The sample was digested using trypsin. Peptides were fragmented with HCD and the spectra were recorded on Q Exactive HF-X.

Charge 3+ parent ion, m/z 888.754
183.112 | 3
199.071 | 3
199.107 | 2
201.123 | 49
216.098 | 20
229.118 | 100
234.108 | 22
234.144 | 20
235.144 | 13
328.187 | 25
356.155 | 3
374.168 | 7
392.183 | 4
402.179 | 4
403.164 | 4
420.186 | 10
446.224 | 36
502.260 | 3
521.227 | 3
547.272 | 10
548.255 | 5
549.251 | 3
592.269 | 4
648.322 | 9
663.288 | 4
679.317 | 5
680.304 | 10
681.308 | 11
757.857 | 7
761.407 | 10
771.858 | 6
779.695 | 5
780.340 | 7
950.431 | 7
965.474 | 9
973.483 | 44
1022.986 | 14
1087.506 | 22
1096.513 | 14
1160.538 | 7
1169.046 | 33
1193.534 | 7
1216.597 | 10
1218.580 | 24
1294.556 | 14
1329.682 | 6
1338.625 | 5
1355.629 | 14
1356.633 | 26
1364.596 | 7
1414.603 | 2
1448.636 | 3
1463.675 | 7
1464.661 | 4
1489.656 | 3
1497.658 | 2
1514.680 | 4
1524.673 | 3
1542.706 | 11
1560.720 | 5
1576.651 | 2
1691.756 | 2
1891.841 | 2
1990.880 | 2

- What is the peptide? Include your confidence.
  VEVYEDDQDNKIKDPDLTTPDSK
Posterior probability: 0.99

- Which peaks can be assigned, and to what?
  TP internal 199.107, a2 201.123, b2 229.118, y2 234.144, b3 328.187, EVY-H2O internal 374.168, EVY internal 392.183, y4 446.224, EVYE internal 521.227, y5 547.272, y6 648.322, y7 761.407, y20^3 779.695, y17^2 965.474, y9 973.483, y18^2 1022.986, y19^2 1087.506, y20-NH3^2 1160.538, y20^2 1169.046, y11 1216.597, y21^2 1218.580, y12 1329.682